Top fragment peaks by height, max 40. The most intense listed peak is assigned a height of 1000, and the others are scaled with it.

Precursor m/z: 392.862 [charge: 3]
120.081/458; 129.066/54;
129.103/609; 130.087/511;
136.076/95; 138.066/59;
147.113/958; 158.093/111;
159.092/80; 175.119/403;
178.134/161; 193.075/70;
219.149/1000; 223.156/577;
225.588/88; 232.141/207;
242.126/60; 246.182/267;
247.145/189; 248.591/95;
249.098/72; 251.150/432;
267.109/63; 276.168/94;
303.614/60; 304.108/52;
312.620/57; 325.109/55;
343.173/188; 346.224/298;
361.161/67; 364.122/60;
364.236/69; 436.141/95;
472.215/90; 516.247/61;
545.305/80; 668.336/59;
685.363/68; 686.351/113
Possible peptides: unknown

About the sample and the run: Origin (species): Homo sapiens. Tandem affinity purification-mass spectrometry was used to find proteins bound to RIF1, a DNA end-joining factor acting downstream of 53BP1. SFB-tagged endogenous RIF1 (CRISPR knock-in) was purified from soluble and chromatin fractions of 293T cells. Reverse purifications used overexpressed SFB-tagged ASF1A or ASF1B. Sample conditions: strain: HEK293T; material: cells; genotype: overexpression of SFB-tagged ASF1A; treatment: bait: SFB-ASF1A; extract: tandem affinity purification. Proteolysis was carried out with trypsin. Acquired on Q Exactive HF with HCD.